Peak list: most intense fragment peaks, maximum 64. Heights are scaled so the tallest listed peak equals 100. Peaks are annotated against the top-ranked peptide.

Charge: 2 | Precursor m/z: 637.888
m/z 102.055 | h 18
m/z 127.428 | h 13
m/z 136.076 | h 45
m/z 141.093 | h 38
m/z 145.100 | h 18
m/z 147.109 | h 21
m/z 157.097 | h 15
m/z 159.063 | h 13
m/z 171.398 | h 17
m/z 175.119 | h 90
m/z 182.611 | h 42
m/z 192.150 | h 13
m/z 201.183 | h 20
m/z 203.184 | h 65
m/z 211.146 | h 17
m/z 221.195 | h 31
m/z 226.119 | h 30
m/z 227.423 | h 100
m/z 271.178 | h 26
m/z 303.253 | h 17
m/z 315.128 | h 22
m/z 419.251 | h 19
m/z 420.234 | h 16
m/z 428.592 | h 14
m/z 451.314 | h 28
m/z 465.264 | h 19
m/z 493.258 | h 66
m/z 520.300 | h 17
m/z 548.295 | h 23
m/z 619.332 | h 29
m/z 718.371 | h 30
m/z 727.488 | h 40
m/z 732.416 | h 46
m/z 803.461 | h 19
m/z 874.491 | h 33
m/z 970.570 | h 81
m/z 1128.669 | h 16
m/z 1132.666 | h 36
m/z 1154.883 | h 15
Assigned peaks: 102.055 imm(E); 175.119 y_1; 271.178 y_2-NH3; 419.251 b_1; 520.300 a_2; 548.295 b_2; 619.332 b_3; 727.488 y_7; 732.416 b_4; 803.461 b_5; 874.491 b_6; 970.570 b_7-NH3
Best hit: [iTRAQ8plex]-NEALAALLR
Conf.: almost certain
Share of listed intensity explained: 36%; Cleavages seen: 7 of 8; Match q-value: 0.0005; Order taken from the database: none

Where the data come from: Species: Capra hircus. The study compares ovarian protein abundance between prepubertal and pubertal goats of an indigenous breed to find proteins linked to puberty onset. Left ovaries from three prepubertal and three pubertal goats were labelled with iTRAQ, pooled and analysed together by LC-MS/MS. Digestion: trypsin. MS used: Q Exactive HF.